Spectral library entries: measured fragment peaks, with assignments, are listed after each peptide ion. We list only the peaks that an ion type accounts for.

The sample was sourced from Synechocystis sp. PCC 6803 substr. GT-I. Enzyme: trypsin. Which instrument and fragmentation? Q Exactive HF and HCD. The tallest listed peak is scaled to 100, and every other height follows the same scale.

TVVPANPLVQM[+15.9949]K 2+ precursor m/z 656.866
x: 101.071; intensity: 2; annotation: imm(Q)
x: 129.102; intensity: 3; annotation: y1-H2O
x: 141.102; intensity: 8; annotation: int. PA-CO
x: 147.113; intensity: 2; annotation: y1
x: 169.097; intensity: 15; annotation: int. PA
x: 169.134; intensity: 2; annotation: int. VP-CO
x: 173.129; intensity: 50; annotation: a2
x: 197.129; intensity: 2; annotation: int. VP
x: 201.124; intensity: 100; annotation: b2
x: 268.166; intensity: 2; annotation: int. VPA
x: 283.140; intensity: 23; annotation: int. PAN
x: 294.148; intensity: 4; annotation: y2
x: 300.192; intensity: 13; annotation: b3
x: 358.208; intensity: 2; annotation: y3-CH4SO
x: 366.209; intensity: 3; annotation: y6 2+
x: 380.193; intensity: 1; annotation: int. PANP
x: 382.208; intensity: 3; annotation: int. VPAN
x: 404.196; intensity: 4; annotation: y3-H2O
x: 405.178; intensity: 3; annotation: y3-NH3
x: 422.206; intensity: 6; annotation: y3
x: 423.234; intensity: 2; annotation: y7 2+
x: 438.271; intensity: 2; annotation: int. PLVQ
x: 457.277; intensity: 1; annotation: y4-CH4SO
x: 475.277; intensity: 9; annotation: y9-CH4SO 2+
x: 493.277; intensity: 4; annotation: int. PANPL
x: 498.763; intensity: 1; annotation: y9-NH3 2+
x: 507.276; intensity: 42; annotation: y9 2+
x: 521.275; intensity: 6; annotation: y4
x: 524.811; intensity: 4; annotation: y10-CH4SO 2+
x: 556.810; intensity: 12; annotation: y10 2+
x: 592.345; intensity: 7; annotation: int. PANPLV
x: 634.360; intensity: 1; annotation: y5
x: 667.414; intensity: 8; annotation: y6-CH4SO
x: 731.412; intensity: 28; annotation: y6
x: 781.457; intensity: 4; annotation: y7-CH4SO
x: 845.456; intensity: 10; annotation: y7
x: 852.494; intensity: 2; annotation: y8-CH4SO
x: 916.492; intensity: 6; annotation: y8
x: 949.547; intensity: 22; annotation: y9-CH4SO
x: 1013.545; intensity: 40; annotation: y9
x: 1048.617; intensity: 3; annotation: y10-CH4SO
x: 1112.612; intensity: 5; annotation: y10
Confidence: firm

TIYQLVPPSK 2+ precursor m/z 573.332
x: 84.045; intensity: 2; annotation: imm(Q-NH3)
x: 84.081; intensity: 1; annotation: imm(K-NH3)
x: 86.097; intensity: 13; annotation: imm(L/I)
x: 101.071; intensity: 6; annotation: imm(Q)
x: 129.102; intensity: 2; annotation: y1-H2O
x: 130.086; intensity: 1; annotation: y1-NH3
x: 136.076; intensity: 24; annotation: imm(Y)
x: 147.113; intensity: 3; annotation: y1
x: 187.144; intensity: 77; annotation: a2
x: 197.129; intensity: 4; annotation: b2-H2O
x: 215.139; intensity: 23; annotation: b2
x: 234.145; intensity: 2; annotation: y2
x: 242.150; intensity: 1; annotation: int. QL
x: 282.144; intensity: 2; annotation: int. PPS
x: 292.129; intensity: 20; annotation: int. YQ
x: 313.188; intensity: 1; annotation: y3-H2O
x: 331.197; intensity: 8; annotation: y3
x: 360.194; intensity: 2; annotation: b3-H2O
x: 375.729; intensity: 4; annotation: y7-H2O 2+
x: 378.202; intensity: 3; annotation: b3
x: 405.213; intensity: 11; annotation: int. IYQ
x: 410.240; intensity: 6; annotation: y4-H2O
x: 428.250; intensity: 100; annotation: y4
x: 457.753; intensity: 2; annotation: y8-NH3 2+
x: 466.265; intensity: 2; annotation: y8 2+
x: 488.251; intensity: 2; annotation: b4-H2O
x: 504.281; intensity: 2; annotation: int. YQLV
x: 506.261; intensity: 3; annotation: b4
x: 527.319; intensity: 11; annotation: y5
x: 601.335; intensity: 2; annotation: b5-H2O
x: 619.344; intensity: 2; annotation: b5
x: 640.402; intensity: 14; annotation: y6
x: 750.452; intensity: 1; annotation: y7-H2O
x: 751.438; intensity: 5; annotation: y7-NH3
x: 768.461; intensity: 7; annotation: y7
x: 931.524; intensity: 15; annotation: y8
Confidence: firm